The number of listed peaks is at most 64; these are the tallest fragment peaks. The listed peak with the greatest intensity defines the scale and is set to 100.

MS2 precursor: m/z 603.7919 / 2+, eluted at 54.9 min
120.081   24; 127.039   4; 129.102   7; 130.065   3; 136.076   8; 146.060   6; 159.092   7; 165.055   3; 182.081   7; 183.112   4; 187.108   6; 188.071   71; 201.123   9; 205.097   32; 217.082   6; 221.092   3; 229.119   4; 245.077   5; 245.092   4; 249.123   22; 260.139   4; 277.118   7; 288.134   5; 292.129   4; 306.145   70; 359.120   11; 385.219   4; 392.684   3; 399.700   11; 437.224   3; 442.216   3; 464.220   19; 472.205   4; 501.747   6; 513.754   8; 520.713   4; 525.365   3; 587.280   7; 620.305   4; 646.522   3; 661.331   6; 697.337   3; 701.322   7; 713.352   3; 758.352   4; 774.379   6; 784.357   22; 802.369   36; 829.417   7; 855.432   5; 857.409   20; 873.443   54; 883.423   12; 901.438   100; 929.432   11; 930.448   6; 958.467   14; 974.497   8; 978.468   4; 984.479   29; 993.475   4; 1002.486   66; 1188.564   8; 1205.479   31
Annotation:
205.097 → y1 +W
306.145 → y2 +T
620.305 → y5 +NTV
978.468 → y8 +RSD
229.119 → b2 +EV
385.219 → b3 +R
587.280 → b5 +SD
701.322 → b6 +N
802.369 → b7 +T
901.438 → b8 +V
1002.486 → b9 +T
501.747 → b9²⁺
288.134 → y2-H2O
784.357 → b7-H2O
392.684 → b7-H2O²⁺
883.423 → b8-H2O
442.216 → b8-H2O²⁺
984.479 → b9-H2O
201.123 → a2
774.379 → a7
873.443 → a8
974.497 → a9
159.092 → immonium W
Proposed sequence: EVRSDNTVTW, 99%
Mods: none; Formula: C51H79N15O19; Theoretical neutral mass: 1205.5677 Da; Precursor error: +1.3 ppm; Backbone bonds with an ion: 7 of 9; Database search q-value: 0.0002; From protein: DNA topoisomerase I, mitochondrial (TOP1MT, Q969P6); Residues: 239-248; Taxon: Homo sapiens; Neutral mass: 1205.569 Da

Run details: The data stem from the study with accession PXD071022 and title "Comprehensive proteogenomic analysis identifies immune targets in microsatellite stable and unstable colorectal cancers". The sample material stems from Homo sapiens. Experimental condition: material: primary tumor tissue (large intestine); clinical group: colorectal adenocarcinoma; extract: HLA class I peptides (W6/32 immunoprecipitation). Proteolytic digestion was not part of the sample preparation. Spectra from Orbitrap Ascend.